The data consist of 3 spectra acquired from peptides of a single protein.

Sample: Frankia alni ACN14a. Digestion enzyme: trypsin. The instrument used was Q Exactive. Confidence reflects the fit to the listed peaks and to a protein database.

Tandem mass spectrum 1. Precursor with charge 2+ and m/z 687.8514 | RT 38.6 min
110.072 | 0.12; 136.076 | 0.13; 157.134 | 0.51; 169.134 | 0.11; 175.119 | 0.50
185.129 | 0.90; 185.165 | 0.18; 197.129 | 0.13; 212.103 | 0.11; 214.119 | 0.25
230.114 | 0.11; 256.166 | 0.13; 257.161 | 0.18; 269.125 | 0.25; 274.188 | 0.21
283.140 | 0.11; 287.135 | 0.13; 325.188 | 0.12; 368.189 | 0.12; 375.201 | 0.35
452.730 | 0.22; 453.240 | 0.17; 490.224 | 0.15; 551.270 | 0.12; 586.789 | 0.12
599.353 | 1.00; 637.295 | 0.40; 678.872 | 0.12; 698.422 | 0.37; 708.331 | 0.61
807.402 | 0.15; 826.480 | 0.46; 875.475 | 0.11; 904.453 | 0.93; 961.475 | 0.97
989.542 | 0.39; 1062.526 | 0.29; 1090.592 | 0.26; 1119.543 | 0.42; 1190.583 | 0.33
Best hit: LAAGTGPVAFDAER
ID confidence: 99%
Not ruled out: none
Matched peaks:
110.072 | 0.12 <none>; 136.076 | 0.13 <none>; 157.134 | 0.51 <a2+>; 169.134 | 0.11 <internal PV-CO>; 175.119 | 0.50 <y1+>
185.129 | 0.90 <b2+>; 185.165 | 0.18 <none>; 197.129 | 0.13 <internal PV>; 212.103 | 0.11 <internal AGT-H2O>; 214.119 | 0.25 <none>
230.114 | 0.11 <internal AGT>; 256.166 | 0.13 <b3+>; 257.161 | 0.18 <none>; 269.125 | 0.25 <none>; 274.188 | 0.21 <none>
283.140 | 0.11 <none>; 287.135 | 0.13 <y2-NH3+>; 325.188 | 0.12 <internal GPVA>; 368.189 | 0.12 <none>; 375.201 | 0.35 <y3+>
452.730 | 0.22 <y8++>; 453.240 | 0.17 <none>; 490.224 | 0.15 <y4+>; 551.270 | 0.12 <y11-H2O++>; 586.789 | 0.12 <y12-H2O++>
599.353 | 1.00 <none>; 637.295 | 0.40 <y5+>; 678.872 | 0.12 <none>; 698.422 | 0.37 <none>; 708.331 | 0.61 <y6+>
807.402 | 0.15 <y7+>; 826.480 | 0.46 <none>; 875.475 | 0.11 <none>; 904.453 | 0.93 <y8+>; 961.475 | 0.97 <y9+>
989.542 | 0.39 <none>; 1062.526 | 0.29 <y10+>; 1090.592 | 0.26 <none>; 1119.543 | 0.42 <y11+>; 1190.583 | 0.33 <y12+>
Another precursor seems to contribute: VGGATYQVPVEVR [z=2] - b3+ 214.12, y2+ 274.19, y5+ 599.35, y6+ 698.42, y7+ 826.48, y8+ 989.54, y9+ 1090.59

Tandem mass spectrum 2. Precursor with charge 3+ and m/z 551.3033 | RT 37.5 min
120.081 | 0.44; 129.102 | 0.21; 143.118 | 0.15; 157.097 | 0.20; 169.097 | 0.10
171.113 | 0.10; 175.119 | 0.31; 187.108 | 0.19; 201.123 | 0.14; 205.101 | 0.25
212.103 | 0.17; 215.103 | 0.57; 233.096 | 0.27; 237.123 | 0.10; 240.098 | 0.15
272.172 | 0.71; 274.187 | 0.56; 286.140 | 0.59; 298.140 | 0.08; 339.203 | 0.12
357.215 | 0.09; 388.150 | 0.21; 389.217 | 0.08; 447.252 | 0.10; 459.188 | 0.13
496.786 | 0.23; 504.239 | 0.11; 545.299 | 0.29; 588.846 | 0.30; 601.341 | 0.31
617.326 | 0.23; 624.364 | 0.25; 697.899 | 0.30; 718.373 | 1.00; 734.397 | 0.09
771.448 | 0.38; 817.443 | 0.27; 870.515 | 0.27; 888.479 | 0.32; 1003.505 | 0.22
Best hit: QEFAAIVAAPPREPR
ID confidence: 99%
Not ruled out: none
Matched peaks:
120.081 | 0.44 <imm F>; 129.102 | 0.21 <none>; 143.118 | 0.15 <none>; 157.097 | 0.20 <none>; 169.097 | 0.10 <none>
171.113 | 0.10 <none>; 175.119 | 0.31 <y1+>; 187.108 | 0.19 <none>; 201.123 | 0.14 <none>; 205.101 | 0.25 <none>
212.103 | 0.17 <none>; 215.103 | 0.57 <none>; 233.096 | 0.27 <none>; 237.123 | 0.10 <none>; 240.098 | 0.15 <b2-H2O+>
272.172 | 0.71 <y2+>; 274.187 | 0.56 <none>; 286.140 | 0.59 <none>; 298.140 | 0.08 <none>; 339.203 | 0.12 <internal VAAP>
357.215 | 0.09 <none>; 388.150 | 0.21 <b3-NH3+>; 389.217 | 0.08 <none>; 447.252 | 0.10 <y8++>; 459.188 | 0.13 <b4-NH3+>
496.786 | 0.23 <y9++>; 504.239 | 0.11 <none>; 545.299 | 0.29 <prec-H2O+++>; 588.846 | 0.30 <y11++>; 601.341 | 0.31 <none>
617.326 | 0.23 <none>; 624.364 | 0.25 <y12++>; 697.899 | 0.30 <y13++>; 718.373 | 1.00 <none>; 734.397 | 0.09 <y6-NH3+>
771.448 | 0.38 <none>; 817.443 | 0.27 <none>; 870.515 | 0.27 <none>; 888.479 | 0.32 <none>; 1003.505 | 0.22 <none>
Another precursor seems to contribute: VDAVTLDDVR [z=2] - b2+ 215.10, y2+ 274.19, b3+ 286.14, y3+ 389.22, y4+ 504.24, y5+ 617.33, y6+ 718.37, y7+ 817.44, y8+ 888.48, y9+ 1003.51

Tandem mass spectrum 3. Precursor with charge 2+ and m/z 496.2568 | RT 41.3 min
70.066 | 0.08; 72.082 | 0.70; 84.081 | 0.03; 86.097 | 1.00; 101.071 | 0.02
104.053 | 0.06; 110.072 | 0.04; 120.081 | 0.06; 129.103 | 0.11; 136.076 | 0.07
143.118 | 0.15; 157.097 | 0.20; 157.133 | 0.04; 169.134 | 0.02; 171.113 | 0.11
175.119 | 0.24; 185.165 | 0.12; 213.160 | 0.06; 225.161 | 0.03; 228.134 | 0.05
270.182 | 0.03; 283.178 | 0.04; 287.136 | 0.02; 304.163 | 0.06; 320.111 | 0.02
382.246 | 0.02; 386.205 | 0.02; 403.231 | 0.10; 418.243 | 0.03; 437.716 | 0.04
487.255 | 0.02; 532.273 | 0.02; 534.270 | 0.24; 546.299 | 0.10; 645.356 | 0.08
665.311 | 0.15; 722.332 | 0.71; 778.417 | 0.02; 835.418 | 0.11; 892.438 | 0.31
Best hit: VGLGMMVER
ID confidence: 99%
Not ruled out: none
Matched peaks:
70.066 | 0.08 <none>; 72.082 | 0.70 <imm V>; 84.081 | 0.03 <none>; 86.097 | 1.00 <imm L/I>; 101.071 | 0.02 <none>
104.053 | 0.06 <imm M>; 110.072 | 0.04 <none>; 120.081 | 0.06 <none>; 129.103 | 0.11 <a2+>; 136.076 | 0.07 <none>
143.118 | 0.15 <internal GL-CO>; 157.097 | 0.20 <b2+>; 157.133 | 0.04 <none>; 169.134 | 0.02 <none>; 171.113 | 0.11 <internal GL>
175.119 | 0.24 <y1+>; 185.165 | 0.12 <none>; 213.160 | 0.06 <none>; 225.161 | 0.03 <none>; 228.134 | 0.05 <internal GLG>
270.182 | 0.03 <b3+>; 283.178 | 0.04 <none>; 287.136 | 0.02 <y2-NH3+>; 304.163 | 0.06 <y2+>; 320.111 | 0.02 <internal GMM>
382.246 | 0.02 <none>; 386.205 | 0.02 <y3-NH3+>; 403.231 | 0.10 <y3+>; 418.243 | 0.03 <none>; 437.716 | 0.04 <y8-H2O++>
487.255 | 0.02 <prec-H2O++>; 532.273 | 0.02 <none>; 534.270 | 0.24 <y4+>; 546.299 | 0.10 <none>; 645.356 | 0.08 <none>
665.311 | 0.15 <y5+>; 722.332 | 0.71 <y6+>; 778.417 | 0.02 <none>; 835.418 | 0.11 <y7+>; 892.438 | 0.31 <y8+>

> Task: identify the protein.
Ribonuclease D (Partial match) (FRAAL2098, Q0RNY8).

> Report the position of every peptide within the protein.
LAAGTGPVAFDAER (58-71), VGLGMMVER (153-161), QEFAAIVAAPPREPR (218-232).

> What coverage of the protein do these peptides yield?
38 of 545 residues (7%).